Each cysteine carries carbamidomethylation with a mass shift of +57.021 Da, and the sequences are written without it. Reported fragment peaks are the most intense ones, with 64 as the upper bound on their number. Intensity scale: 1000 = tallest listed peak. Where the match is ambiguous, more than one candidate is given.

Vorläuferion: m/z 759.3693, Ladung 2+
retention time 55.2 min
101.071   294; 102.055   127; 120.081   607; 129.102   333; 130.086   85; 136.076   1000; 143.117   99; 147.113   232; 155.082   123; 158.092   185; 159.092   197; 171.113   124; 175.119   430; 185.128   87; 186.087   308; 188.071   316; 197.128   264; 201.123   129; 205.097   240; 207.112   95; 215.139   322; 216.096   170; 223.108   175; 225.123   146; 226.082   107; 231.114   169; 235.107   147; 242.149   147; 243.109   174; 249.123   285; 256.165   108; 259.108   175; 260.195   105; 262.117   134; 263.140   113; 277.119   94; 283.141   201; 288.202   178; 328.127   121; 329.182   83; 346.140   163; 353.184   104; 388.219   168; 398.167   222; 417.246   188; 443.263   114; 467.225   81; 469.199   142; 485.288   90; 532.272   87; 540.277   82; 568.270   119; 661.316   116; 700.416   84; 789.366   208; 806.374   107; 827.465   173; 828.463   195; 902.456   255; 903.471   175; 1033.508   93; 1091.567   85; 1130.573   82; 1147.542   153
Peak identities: 101.07 -> Q immonium; 102.06 -> a1; 158.09 -> y1-17; 175.12 -> y1; 215.14 -> a2; 225.12 -> b2-18; 288.20 -> y2; 353.18 -> b3-18; 417.25 -> y3; 467.23 -> b4-18; 532.27 -> y4; 661.32 -> y5; 902.46 -> y7; 1033.51 -> y8; 1147.54 -> y9
Leading candidate: ELQNMLQEDELR [very strong]
Mods: none
Chemical formula: C62H104N18O24S
Precursor error: +3.2 ppm
Cleavages seen: 8 of 11
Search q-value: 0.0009
Source protein: ADP ribosylation factor 4 (Arf4, P40945)
Organism: Drosophila melanogaster
Neutral mass: 1516.724 Da

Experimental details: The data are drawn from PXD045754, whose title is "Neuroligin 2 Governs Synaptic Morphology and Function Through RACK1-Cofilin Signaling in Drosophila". Species of origin: Drosophila melanogaster. Conditions of this sample: extract: affinity pull-down. Proteins were proteolysed with trypsin. Instrument: Q Exactive, HCD.